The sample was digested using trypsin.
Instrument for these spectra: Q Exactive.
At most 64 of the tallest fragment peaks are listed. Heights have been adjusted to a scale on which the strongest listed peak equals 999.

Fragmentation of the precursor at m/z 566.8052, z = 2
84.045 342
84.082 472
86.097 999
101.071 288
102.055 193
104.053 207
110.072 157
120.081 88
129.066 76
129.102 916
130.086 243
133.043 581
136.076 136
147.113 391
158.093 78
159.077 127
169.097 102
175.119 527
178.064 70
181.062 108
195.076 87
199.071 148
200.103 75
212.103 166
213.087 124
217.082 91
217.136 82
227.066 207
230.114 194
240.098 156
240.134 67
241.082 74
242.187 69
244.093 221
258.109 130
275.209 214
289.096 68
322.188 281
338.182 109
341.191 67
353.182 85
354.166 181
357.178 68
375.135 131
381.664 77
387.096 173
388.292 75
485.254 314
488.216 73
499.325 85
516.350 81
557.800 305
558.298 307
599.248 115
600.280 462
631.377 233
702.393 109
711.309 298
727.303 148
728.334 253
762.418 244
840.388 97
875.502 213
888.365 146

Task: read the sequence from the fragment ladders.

The precursor at m/z 566.8052, charge 2+, has a neutral mass of 1131.596 Da.

Series: y; read from: C-terminus; start: water plus a proton (19.018):
y1 147.113: +128.095 = K
y2 275.209: +128.096 = K
y3 388.292: +113.083 = L/I
y4 516.350: +128.058 = Q
y5 631.377: +115.027 = D
y6 762.418: +131.041 = M
y7 875.502: +113.084 = L/I
What is left from the last y ion to MH+: 257.10 = perhaps A + W, or C(+57.02) + P, or E + Q (order unknown)

These steps get as far as {257.10}LMDQLKK, leaving the gaps open. L stands for leucine or isoleucine, which have the same mass.

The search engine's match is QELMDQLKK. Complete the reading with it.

QE weighs 257.101, for the gap of 257.10.
The whole peptide comes to 1131.596 Da, against 1131.596 measured.

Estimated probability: 0.99
Annotation: 84.045 -> Imm-E-H2O | 84.082 -> Imm-K-NH3 | 86.097 -> Imm-L/I | 101.071 -> a(1) | 102.055 -> Imm-E | 104.053 -> Imm-M | 129.102 -> y(1)-H2O | 130.086 -> y(1)-NH3 | 147.113 -> y(1) | 230.114 -> a(2) | 240.098 -> b(2)-H2O | 241.082 -> b(2)-NH3 | 258.109 -> b(2) | 275.209 -> y(2) | 353.182 -> b(3)-H2O | 354.166 -> b(3)-NH3 | 357.178 -> internal DQL | 375.135 -> internal MDQ | 388.292 -> y(3) | 488.216 -> internal LMDQ | 499.325 -> y(4)-NH3 | 516.350 -> y(4) | 557.800 -> parent-H2O++ | 558.298 -> parent-NH3++ | 599.248 -> b(5)-H2O | 631.377 -> y(5) | 727.303 -> b(6)-H2O | 762.418 -> y(6) | 840.388 -> b(7)-H2O | 875.502 -> y(7)
Another precursor seems to contribute: EDC(cam)QDYFR (2+), giving 175.119 -> y(1) | 322.188 -> y(2) | 485.254 -> y(3) | 600.280 -> y(4) | 728.334 -> y(5) | 888.365 -> y(6)